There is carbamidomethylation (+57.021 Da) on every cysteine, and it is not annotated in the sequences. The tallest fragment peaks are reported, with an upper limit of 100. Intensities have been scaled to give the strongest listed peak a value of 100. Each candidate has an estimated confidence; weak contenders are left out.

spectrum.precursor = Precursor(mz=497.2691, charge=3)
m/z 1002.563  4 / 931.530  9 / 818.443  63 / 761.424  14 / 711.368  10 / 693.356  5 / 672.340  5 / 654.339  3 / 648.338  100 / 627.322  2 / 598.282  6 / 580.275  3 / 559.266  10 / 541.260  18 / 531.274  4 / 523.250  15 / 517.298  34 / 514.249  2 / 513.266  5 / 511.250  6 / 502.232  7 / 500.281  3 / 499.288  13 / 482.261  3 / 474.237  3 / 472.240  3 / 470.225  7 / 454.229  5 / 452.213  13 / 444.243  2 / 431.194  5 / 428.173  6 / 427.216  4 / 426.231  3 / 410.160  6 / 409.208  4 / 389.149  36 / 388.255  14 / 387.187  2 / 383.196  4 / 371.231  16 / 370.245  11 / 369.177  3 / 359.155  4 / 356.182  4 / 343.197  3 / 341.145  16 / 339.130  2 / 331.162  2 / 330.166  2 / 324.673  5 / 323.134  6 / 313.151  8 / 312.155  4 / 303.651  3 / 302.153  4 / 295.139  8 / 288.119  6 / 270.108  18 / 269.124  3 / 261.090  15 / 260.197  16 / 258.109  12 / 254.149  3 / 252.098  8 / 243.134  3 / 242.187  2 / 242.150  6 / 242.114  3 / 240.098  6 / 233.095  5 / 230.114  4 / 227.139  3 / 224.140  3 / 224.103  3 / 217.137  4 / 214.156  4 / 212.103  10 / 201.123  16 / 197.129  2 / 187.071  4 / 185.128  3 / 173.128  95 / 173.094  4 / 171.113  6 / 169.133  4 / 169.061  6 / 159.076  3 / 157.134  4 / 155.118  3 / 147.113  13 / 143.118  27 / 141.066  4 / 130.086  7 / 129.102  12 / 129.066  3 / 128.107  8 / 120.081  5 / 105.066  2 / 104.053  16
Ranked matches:
1. SIEGTALGIMEQLK, high
Mods: none
Elemental formula: C64H112N16O22S
Theoretical neutral mass: 1488.7858 Da
Intensity explained: 77%
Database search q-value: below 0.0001
Taxon: Streptococcus mutans
Measured neutral mass: 1488.785 Da
Ions assigned: 104.053 immonium M, 129.102 y1-H2O, 130.086 y1-NH3, 141.066 internal GT-H2O, 143.118 internal LG-CO, 147.113 y1, 157.134 internal AL-CO, 159.076 internal GT, 169.061 internal EG-H2O, 171.113 internal LG, 173.094 internal TA, 173.128 a2, 185.128 internal AL, 187.071 internal EG, 201.123 b2, 212.103 internal GTA-H2O, 214.156 internal QL-CO, 230.114 internal GTA, 233.095 internal ME-CO, 240.098 internal EQ-H2O, 242.150 internal QL, 242.187 y2-H2O, 243.134 internal IE, 258.109 internal EQ, 260.197 y2, 261.090 internal ME, 270.108 internal EGT-H2O, 288.119 internal EGT, 302.153 internal GIM, 312.155 b3-H2O, 324.673 y5^2+, 330.166 b3, 343.197 internal GTAL, 359.155 internal EGTA, 369.177 b4-H2O, 370.245 y3-H2O, 371.231 y3-NH3, 387.187 b4, 388.255 y3, 389.149 internal MEQ, 431.194 internal GIME, 470.225 b5-H2O, 499.288 y4-H2O, 502.232 internal IMEQ, 517.298 y4, 531.274 a6, 541.260 b6-H2O, 559.266 b6, 648.338 y5, 654.339 b7-H2O, 711.368 b8-H2O, 761.424 y6, 818.443 y7, 931.530 y8, 1002.563 y9

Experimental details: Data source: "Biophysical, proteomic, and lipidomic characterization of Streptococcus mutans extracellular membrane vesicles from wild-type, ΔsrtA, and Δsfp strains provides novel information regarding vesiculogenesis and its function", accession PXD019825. The sample comes from Streptococcus mutans serotype C. Digestion was done with trypsin. Run on Q Exactive HF.